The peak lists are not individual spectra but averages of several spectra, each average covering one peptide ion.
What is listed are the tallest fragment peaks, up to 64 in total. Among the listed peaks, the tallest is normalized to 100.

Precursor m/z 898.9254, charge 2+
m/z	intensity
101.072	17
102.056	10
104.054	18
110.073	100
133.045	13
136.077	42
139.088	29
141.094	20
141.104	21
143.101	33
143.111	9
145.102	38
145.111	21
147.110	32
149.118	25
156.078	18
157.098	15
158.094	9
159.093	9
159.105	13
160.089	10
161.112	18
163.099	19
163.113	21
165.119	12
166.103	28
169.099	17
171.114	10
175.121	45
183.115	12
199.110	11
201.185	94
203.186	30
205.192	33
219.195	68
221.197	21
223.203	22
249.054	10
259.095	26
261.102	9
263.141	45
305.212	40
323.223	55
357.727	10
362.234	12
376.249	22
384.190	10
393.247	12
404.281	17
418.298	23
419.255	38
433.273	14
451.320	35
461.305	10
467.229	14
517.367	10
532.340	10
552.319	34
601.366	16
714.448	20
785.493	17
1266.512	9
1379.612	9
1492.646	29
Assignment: [iTRAQ8plex]-NIC[Carbamidomethyl]MC[Carbamidomethyl]FDTYLR - 0.90
Modified residues: an iTRAQ 8-plex tag on the N-terminus, carbamidomethylation on C3 and carbamidomethylation on C5
Molecular formula: C70[13C]7H121N20[15N]O22S3
From protein: Oxygen-independent coproporphyrinogen III oxidase (hemN, P32131)
Order not shown by the fragments: C3-D7, T8-L10
Annotated peaks: y(1) (175.121), y(4) (552.319), b(1) (419.255), b(2) (532.340), y(1)-NH3 (158.094), b(9)-NH3 (1492.646), imm(M) (104.054), imm(C(cam)) (133.045), imm(Y) (136.077), tag ion (305.212)

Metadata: This one is from Escherichia coli. Spectra were acquired by HCD fragmentation.